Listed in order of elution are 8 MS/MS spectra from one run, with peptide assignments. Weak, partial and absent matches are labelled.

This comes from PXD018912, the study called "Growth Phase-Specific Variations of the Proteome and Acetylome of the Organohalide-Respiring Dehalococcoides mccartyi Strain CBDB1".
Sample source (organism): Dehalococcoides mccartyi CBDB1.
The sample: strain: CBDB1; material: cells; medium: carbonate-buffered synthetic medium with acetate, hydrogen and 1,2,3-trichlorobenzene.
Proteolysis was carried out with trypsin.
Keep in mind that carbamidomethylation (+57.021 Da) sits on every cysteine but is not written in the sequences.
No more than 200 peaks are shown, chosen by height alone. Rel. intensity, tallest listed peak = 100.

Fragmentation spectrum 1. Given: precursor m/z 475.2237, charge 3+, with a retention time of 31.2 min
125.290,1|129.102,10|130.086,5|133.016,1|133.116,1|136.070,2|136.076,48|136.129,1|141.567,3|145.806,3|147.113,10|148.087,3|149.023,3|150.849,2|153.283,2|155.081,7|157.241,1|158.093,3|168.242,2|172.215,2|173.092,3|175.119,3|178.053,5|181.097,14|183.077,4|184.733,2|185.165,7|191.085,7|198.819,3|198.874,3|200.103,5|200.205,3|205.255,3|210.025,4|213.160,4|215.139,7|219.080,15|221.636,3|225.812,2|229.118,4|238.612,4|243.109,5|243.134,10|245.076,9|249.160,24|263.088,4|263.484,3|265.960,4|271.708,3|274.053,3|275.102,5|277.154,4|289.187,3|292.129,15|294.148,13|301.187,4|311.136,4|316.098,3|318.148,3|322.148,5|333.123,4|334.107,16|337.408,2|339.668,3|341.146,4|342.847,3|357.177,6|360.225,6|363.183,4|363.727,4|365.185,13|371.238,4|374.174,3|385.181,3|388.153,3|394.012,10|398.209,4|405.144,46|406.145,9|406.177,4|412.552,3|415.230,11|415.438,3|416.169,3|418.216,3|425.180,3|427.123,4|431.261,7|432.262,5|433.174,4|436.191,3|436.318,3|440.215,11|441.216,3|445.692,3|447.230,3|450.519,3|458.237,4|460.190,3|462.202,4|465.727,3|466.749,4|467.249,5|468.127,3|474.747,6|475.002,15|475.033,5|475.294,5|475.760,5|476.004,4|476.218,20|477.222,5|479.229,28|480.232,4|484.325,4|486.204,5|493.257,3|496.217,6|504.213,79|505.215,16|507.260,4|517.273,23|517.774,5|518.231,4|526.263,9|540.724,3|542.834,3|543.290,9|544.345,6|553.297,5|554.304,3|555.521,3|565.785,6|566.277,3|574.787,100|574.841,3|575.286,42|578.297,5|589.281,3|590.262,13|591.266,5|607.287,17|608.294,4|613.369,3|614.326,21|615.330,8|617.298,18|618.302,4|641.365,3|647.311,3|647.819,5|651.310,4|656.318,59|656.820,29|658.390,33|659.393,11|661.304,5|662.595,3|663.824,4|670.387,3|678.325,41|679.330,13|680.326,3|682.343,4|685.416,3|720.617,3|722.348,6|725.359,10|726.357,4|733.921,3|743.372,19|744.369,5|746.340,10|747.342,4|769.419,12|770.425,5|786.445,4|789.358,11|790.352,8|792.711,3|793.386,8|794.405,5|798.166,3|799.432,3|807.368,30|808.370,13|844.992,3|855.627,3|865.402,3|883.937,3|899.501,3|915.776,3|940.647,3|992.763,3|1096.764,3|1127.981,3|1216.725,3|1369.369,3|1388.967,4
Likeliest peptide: M[Oxidation]ADAVIEAQNAM[Oxidation]K, near certain, 99%
Precursor mass error: +0.7 ppm | Taxon: Dehalococcoides mccartyi
Interpreted peaks: 129.10 y1-H2O, 130.09 y1-NH3, 147.11 y1, 155.08 b2-CH4SO, 191.09 a2, 219.08 b2, 294.15 y2, 301.19 y3-CH4SO, 316.10 b3-H2O, 333.12 int NAM[Oxidation], 334.11 b3, 339.67 y6^2+, 341.15 b4-CH4SO, 357.18 int ADAV, 365.19 y3, 385.18 int AQNA, 405.14 b4, 406.15 b4 isotope, 415.23 y4-CH4SO, 440.22 b5-CH4SO, 441.22 b5-CH4SO isotope, 462.20 y4-NH3, 476.22 a5, 477.22 a5 isotope, 479.23 y4, 480.23 y4 isotope, 486.20 b5-H2O, 504.21 b5, 505.22 b5 isotope, 543.29 y5-CH4SO, 553.30 b6-CH4SO, 554.30 b6-CH4SO isotope, 590.26 y5-NH3, 591.27 y5-NH3 isotope, 607.29 y5, 608.29 y5 isotope, 614.33 y6-CH4SO, 615.33 y6-CH4SO isotope, 617.30 b6, 618.30 b6 isotope, 661.30 y6-NH3, 678.33 y6, 679.33 y6 isotope, 682.34 b7-CH4SO, 743.37 y7-CH4SO, 744.37 y7-CH4SO isotope, 746.34 b7, 747.34 b7 isotope, 789.36 y7-H2O, 807.37 y7, 808.37 y7 isotope

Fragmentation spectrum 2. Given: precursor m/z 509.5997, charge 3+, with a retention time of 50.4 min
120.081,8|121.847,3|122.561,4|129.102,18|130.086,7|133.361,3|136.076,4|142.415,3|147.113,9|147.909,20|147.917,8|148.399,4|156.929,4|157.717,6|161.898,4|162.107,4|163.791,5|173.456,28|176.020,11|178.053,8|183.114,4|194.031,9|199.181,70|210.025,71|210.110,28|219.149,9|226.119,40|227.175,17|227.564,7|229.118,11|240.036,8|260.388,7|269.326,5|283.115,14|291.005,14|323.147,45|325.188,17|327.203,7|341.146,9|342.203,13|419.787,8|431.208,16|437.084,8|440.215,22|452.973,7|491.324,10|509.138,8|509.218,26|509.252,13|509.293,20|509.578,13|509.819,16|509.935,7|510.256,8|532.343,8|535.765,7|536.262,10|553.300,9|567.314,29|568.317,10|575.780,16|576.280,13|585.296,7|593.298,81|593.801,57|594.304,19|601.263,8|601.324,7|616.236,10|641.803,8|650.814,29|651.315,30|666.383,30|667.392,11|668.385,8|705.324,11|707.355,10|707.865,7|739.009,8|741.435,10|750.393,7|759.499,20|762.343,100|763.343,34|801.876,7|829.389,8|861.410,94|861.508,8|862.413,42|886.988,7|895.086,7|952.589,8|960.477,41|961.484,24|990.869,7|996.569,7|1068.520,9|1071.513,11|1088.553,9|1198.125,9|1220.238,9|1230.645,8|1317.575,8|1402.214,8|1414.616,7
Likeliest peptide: ILDPQVVGEEHYK, near certain, 99%
Precursor mass error: -0.3 ppm | Taxon: Dehalococcoides mccartyi
Interpreted peaks: 129.10 y1-H2O, 130.09 y1-NH3, 136.08 imm. Y, 147.11 y1, 199.18 a2, 226.12 int PQ, 227.18 b2, 229.12 int LD, 325.19 int PQV, 327.20 int QVV, 341.15 int DPQ, 342.20 b3, 431.21 y7^2+, 440.22 int DPQV, 535.77 y9-H2O^2+, 536.26 y9-NH3^2+, 567.31 b5, 568.32 b5 isotope, 593.30 y10^2+, 593.80 y10^2+ isotope, 594.30 y10^2+ 2nd isotope, 641.80 y11-H2O^2+, 650.81 y11^2+, 651.32 y11^2+ isotope, 666.38 b6, 667.39 b6 isotope, 705.32 y5, 707.36 y12^2+, 762.34 y6, 763.34 y6 isotope, 861.41 y7, 862.41 y7 isotope, 960.48 y8, 961.48 y8 isotope, 1071.51 y9-NH3

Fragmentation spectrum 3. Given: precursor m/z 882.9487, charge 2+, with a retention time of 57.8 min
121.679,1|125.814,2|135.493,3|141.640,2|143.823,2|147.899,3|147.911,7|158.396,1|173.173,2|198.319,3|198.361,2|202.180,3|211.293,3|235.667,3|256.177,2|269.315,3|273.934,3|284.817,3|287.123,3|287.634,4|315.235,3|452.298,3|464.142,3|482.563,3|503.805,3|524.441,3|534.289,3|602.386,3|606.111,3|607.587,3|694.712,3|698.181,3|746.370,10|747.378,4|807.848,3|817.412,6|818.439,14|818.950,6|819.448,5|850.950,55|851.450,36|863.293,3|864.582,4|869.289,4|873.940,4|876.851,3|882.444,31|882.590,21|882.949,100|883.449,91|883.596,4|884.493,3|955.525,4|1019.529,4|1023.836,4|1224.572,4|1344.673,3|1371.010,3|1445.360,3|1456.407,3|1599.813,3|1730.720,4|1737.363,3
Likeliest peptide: KADIIM[Oxidation]M[Oxidation]LAPDTSQAK, toss-up, 45%; KADLIM[Oxidation]M[Oxidation]LAPDTSQAK, toss-up, 45%
Interpreted peaks, taking the likeliest candidate: 534.29 y5, 746.37 y7, 747.38 y7 isotope, 817.41 y8, 850.95 prec-CH4SO^2+, 851.45 prec-CH4SO^2+ isotope, 873.94 prec-H2O^2+, 882.95 prec^2+, 883.45 prec^2+ isotope, 884.49 b8-CH4SO, 955.53 b9-CH4SO, 1019.53 b9, 1224.57 y11

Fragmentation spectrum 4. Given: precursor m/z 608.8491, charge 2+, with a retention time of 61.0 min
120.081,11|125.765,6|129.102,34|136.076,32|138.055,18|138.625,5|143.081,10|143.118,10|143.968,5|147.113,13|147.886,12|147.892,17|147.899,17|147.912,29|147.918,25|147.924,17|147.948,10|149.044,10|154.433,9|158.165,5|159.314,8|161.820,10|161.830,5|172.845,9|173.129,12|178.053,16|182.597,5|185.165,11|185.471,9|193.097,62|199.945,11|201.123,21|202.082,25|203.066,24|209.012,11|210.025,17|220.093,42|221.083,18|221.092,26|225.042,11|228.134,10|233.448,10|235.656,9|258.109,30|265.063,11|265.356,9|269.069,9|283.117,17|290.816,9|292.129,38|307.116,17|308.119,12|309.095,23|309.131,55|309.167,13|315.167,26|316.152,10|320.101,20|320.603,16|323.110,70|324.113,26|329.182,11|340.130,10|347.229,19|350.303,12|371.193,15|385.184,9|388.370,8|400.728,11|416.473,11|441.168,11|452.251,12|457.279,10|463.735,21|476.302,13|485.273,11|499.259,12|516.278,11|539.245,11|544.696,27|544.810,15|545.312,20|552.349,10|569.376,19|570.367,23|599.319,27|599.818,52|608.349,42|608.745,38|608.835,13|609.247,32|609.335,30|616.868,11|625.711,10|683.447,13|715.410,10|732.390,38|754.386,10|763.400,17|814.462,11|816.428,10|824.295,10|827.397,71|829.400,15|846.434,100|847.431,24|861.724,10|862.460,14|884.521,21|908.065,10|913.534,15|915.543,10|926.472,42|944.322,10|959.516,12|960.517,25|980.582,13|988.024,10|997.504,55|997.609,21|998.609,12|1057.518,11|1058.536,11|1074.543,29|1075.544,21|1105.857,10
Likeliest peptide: LKSQLLNSLNS, likely, 75%
Interpreted peaks: 202.08 y2-H2O, 203.07 y2-NH3, 220.09 y2, 315.17 y3-H2O, 316.15 y3-NH3, 457.28 b4, 552.35 b5-H2O, 570.37 b5, 683.45 b6, 884.52 b8, 980.58 b9-NH3, 997.61 b9, 998.61 b9 isotope

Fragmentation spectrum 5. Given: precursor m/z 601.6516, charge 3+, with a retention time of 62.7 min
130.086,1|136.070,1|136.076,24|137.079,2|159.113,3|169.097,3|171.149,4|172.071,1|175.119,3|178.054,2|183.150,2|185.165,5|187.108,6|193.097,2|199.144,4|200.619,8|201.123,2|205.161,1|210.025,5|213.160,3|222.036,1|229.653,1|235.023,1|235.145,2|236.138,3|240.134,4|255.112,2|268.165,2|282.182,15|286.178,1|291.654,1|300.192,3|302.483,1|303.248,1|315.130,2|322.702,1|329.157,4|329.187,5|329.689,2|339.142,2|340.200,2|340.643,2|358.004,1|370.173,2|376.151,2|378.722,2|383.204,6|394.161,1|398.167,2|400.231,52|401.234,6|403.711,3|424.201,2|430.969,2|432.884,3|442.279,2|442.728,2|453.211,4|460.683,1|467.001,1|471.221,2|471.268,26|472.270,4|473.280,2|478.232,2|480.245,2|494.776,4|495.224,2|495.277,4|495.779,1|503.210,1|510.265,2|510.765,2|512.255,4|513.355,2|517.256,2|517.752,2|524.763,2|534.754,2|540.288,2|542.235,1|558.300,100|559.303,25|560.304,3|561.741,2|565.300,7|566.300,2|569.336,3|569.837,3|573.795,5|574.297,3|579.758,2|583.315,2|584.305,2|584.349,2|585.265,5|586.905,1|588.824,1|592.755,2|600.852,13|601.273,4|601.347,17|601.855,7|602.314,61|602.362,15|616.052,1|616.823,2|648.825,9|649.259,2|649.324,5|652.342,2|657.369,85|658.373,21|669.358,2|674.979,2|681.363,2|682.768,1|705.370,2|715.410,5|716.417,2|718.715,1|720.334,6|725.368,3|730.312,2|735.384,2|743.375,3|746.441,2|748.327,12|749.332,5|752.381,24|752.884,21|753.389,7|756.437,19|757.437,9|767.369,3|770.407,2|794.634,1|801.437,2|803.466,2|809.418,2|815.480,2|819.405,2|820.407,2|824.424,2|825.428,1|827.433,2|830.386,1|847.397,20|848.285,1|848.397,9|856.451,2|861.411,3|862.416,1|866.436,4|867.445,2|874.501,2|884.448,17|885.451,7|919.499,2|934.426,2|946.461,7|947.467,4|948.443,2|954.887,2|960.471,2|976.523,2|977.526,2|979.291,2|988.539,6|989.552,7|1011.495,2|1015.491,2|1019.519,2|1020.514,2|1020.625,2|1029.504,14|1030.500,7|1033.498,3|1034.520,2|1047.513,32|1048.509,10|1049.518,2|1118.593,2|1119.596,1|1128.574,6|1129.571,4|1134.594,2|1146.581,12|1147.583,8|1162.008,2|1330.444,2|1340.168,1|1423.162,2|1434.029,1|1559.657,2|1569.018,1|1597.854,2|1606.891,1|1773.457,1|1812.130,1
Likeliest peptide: VSLPGSGATGGYVVSAPGAR, near certain, 99%
Precursor mass error: +0.4 ppm | Taxon: Dehalococcoides mccartyi
Interpreted peaks: 136.08 imm. Y, 137.08 imm. Y isotope, 159.11 a2, 169.10 b2-H2O, 171.15 int VV-CO, 175.12 y1, 187.11 b2, 199.14 int VV, 200.62 y4^2+, 201.12 int SL, 236.14 y5^2+, 268.17 int LPG, 282.18 b3-H2O, 286.18 int VVS, 300.19 b3, 329.19 y7^2+, 329.69 y7^2+ isotope, 370.17 int PGSGA, 378.72 y8^2+, 383.20 y4-NH3, 400.23 y4, 401.23 y4 isotope, 471.22 int PGSGAT, 471.27 y5, 472.27 y5 isotope, 540.29 y6-H2O, 558.30 y6, 559.30 y6 isotope, 560.30 y6 2nd isotope, 657.37 y7, 658.37 y7 isotope, 669.36 b8, 743.38 y17-H2O^2+, 752.38 y17^2+, 752.88 y17^2+ isotope, 753.39 y17^2+ 2nd isotope, 756.44 y8, 757.44 y8 isotope, 770.41 b9, 809.42 b10-H2O, 827.43 b10, 856.45 a11, 866.44 b11-H2O, 867.45 b11-H2O isotope, 884.45 b11, 885.45 b11 isotope, 919.50 y9, 976.52 y10, 977.53 y10 isotope, 1019.52 a12, 1020.51 a12 isotope, 1029.50 b12-H2O, 1030.50 b12-H2O isotope, 1047.51 b12, 1048.51 b12 isotope, 1049.52 b12 2nd isotope, 1128.57 b13-H2O, 1129.57 b13-H2O isotope, 1134.59 y12, 1146.58 b13, 1147.58 b13 isotope

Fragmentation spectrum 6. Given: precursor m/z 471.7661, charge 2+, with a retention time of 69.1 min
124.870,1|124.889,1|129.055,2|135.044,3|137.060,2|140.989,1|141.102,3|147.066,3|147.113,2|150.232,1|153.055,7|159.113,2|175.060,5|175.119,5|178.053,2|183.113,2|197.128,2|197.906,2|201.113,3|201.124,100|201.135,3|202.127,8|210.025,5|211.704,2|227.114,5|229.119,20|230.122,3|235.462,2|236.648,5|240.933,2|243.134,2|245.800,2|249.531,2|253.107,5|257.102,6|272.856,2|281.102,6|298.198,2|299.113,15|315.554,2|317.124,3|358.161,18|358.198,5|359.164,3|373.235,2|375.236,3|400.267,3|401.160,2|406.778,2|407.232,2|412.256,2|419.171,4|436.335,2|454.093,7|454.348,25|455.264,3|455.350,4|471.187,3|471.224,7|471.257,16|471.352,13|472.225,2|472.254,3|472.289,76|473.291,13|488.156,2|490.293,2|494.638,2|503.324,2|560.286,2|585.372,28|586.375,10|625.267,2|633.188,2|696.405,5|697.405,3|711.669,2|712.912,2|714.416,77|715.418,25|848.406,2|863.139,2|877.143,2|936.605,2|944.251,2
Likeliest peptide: DIELPSLR, very likely, 85%
Precursor mass error: -0.6 ppm | Taxon: Dehalococcoides mccartyi
Interpreted peaks: 175.12 y1, 201.12 a2, 202.13 a2 isotope, 229.12 b2, 230.12 b2 isotope, 236.65 y4^2+, 243.13 int IE, 358.16 b3, 359.16 b3 isotope, 375.24 y3, 455.26 y4-NH3, 585.37 y5, 586.38 y5 isotope, 696.41 y6-H2O, 697.41 y6-H2O isotope, 714.42 y6, 715.42 y6 isotope

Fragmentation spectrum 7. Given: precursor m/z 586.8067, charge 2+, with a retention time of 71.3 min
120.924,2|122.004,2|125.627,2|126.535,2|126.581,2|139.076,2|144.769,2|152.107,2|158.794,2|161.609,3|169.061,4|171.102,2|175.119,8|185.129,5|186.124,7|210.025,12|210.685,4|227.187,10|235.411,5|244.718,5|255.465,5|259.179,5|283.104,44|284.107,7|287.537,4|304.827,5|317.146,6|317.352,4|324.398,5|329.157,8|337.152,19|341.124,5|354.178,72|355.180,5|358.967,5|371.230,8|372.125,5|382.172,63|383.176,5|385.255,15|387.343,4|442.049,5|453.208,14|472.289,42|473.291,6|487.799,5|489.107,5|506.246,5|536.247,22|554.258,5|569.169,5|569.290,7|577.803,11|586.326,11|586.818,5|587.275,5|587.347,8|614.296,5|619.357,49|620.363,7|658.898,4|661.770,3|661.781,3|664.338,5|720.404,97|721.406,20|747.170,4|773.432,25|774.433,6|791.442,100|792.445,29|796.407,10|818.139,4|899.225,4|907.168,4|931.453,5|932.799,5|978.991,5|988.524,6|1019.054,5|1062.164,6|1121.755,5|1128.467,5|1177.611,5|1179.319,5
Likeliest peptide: [Gln->pyro-Glu]-QGNVATFSPIR, near certain, 99%
Precursor mass error: +0.2 ppm | Taxon: Dehalococcoides mccartyi
Interpreted peaks: 169.06 b2, 175.12 y1, 283.10 b3, 284.11 b3 isotope, 354.18 a4, 355.18 a4 isotope, 382.17 b4, 383.18 b4 isotope, 385.26 y3, 453.21 b5, 472.29 y4, 473.29 y4 isotope, 536.25 b6-H2O, 554.26 b6, 577.80 prec-H2O^2+, 619.36 y5, 620.36 y5 isotope, 720.40 y6, 721.41 y6 isotope, 773.43 y7-H2O, 774.43 y7-H2O isotope, 791.44 y7, 792.45 y7 isotope

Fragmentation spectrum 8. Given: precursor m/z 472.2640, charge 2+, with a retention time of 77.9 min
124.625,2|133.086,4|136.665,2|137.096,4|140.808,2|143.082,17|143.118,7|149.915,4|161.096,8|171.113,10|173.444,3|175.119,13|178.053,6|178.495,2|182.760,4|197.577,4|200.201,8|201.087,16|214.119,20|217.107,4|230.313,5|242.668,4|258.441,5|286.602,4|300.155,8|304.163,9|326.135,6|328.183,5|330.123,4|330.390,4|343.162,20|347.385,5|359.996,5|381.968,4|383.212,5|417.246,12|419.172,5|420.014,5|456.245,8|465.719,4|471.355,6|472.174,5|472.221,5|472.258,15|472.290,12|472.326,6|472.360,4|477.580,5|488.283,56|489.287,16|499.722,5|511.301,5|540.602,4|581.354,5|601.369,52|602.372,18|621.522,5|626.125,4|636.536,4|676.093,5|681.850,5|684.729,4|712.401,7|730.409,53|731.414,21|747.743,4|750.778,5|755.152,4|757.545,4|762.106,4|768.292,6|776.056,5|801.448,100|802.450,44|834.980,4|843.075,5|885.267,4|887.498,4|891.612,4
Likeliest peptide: ITSGPAIER, long shot, 25%
Interpreted peaks: 175.12 y1, 304.16 y2, 417.25 y3, 456.25 b5, 488.28 y4, 489.29 y4 isotope